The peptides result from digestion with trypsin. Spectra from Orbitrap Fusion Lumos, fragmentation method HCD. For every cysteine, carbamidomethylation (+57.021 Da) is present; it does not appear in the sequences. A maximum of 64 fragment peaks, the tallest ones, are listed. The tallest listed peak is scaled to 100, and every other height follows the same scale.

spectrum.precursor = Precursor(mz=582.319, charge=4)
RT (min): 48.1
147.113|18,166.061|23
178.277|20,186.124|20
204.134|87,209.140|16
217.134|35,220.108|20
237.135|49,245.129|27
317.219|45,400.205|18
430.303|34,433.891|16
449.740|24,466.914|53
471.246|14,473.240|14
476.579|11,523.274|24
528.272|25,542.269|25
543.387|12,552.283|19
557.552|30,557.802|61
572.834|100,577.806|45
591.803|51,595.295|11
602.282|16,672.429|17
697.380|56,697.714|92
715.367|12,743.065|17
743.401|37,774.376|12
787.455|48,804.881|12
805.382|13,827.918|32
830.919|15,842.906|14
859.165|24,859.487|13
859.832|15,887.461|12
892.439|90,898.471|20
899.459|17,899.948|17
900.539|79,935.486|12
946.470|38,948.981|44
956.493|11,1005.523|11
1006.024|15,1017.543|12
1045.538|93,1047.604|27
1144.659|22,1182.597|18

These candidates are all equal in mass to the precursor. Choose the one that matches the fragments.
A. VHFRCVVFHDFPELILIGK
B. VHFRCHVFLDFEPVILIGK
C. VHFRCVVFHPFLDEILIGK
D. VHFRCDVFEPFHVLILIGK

VHFRCVVFHPFLDEILIGK (C).

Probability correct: 99%
Peaks accounted for: {"147.113": "y1", "186.124": "y2-H2O", "204.134": "y2", "209.140": "a2", "217.134": "int(PF-CO)", "237.135": "b2", "245.129": "int(PF)", "317.219": "y3", "400.205": "b6²⁺", "430.303": "y4", "449.740": "b7²⁺", "471.246": "int(LDEI)", "473.240": "int(PFLD)", "523.274": "b8²⁺", "543.387": "y5", "552.283": "b13³⁺", "557.552": "y18⁴⁺", "557.802": "y18⁴⁺ M+1", "572.834": "y10²⁺", "591.803": "b9²⁺", "595.295": "b14³⁺", "602.282": "int(PFLDE)", "672.429": "y6", "697.380": "y17³⁺", "697.714": "y17³⁺ M+1", "715.367": "int(PFLDEI)", "743.065": "y18³⁺", "743.401": "y18³⁺ M+1", "787.455": "y7", "827.918": "b13²⁺", "892.439": "b14²⁺", "898.471": "b7", "900.539": "y8", "948.981": "b15²⁺", "1005.523": "b16²⁺", "1006.024": "b16²⁺ M+1", "1017.543": "a8", "1045.538": "b8", "1047.604": "y9", "1144.659": "y10", "1182.597": "b9"}